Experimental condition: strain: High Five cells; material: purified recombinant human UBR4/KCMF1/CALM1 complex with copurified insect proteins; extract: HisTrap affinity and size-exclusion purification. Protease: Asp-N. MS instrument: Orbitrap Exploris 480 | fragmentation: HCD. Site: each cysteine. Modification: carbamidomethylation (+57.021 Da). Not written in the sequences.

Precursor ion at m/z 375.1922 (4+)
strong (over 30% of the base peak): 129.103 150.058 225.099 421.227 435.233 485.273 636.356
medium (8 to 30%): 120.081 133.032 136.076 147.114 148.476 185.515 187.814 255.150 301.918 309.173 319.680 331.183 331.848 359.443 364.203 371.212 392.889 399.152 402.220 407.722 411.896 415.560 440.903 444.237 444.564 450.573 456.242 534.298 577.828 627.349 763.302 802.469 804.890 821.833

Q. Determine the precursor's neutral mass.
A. By the relation M = (m/z − 1.00728) × 4, M is 1496.740 Da.

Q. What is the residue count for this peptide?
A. Its length is 13 residues.

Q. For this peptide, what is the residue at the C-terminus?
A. M (methionine).

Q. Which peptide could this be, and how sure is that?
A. SHRKFSAPRHGSM (secure, 99%)

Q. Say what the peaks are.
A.
120.081	Imm-F
150.058	y1
225.099	b2
255.150	b4²⁺
319.680	b5-H2O²⁺
402.220	b10³⁺
407.722	b7²⁺
421.227	b11³⁺
456.242	b8²⁺
534.298	b9²⁺

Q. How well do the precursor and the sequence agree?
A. That is an error of -1.5 ppm, since the calculated m/z is 375.1928.

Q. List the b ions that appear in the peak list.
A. b2, b4, b7, b8, b9, b10 and b11.

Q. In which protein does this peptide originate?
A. 60S ribosomal protein L3 (LOC113506956, A0A7E5WYP5), residues 2 to 14.

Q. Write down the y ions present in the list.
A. y1.